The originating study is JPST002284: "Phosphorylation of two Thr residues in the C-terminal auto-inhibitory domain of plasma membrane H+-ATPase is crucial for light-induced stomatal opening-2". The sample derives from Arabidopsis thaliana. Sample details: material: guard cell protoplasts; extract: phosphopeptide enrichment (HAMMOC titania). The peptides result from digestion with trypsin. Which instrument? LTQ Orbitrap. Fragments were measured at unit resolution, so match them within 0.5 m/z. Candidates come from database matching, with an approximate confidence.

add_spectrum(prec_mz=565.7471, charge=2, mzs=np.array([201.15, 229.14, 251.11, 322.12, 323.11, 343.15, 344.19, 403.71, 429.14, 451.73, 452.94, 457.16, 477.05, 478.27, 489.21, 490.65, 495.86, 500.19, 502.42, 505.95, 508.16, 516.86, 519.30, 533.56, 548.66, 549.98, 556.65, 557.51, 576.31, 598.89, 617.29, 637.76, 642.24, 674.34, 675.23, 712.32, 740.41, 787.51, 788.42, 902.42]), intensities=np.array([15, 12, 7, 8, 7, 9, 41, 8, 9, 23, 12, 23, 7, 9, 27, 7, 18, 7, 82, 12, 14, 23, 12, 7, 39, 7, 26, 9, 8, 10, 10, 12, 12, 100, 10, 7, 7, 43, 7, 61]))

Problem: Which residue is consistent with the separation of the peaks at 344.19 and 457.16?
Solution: The observed gap, 112.97, agrees with the residue mass of leucine or isoleucine (L/I), 113.08.

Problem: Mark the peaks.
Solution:
- y2 +FR, 322.12
- y3 +S[Phospho], 489.21
- y4 +Q, 617.29
- y5 +G, 674.34
- y6 +L, 787.51
- y7 +D, 902.42
- y7(2+), 451.73
- b2 +DL, 229.14
- b3 +D, 344.19
- b4 +L, 457.16
- b6 +GQ, 642.24
- y4-H3PO4, 519.30
- y5-H3PO4, 576.31
- a2, 201.15
- precursor-H3PO4(2+), 516.86
- precursor-H2O(2+), 556.65
- y5 13C, 675.23
- y6 13C, 788.42

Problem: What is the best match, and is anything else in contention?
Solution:
  DLDLGQS[Phospho]FR [near certain, 99%]

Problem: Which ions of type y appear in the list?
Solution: y2, y3, y4, y5, y6 and y7.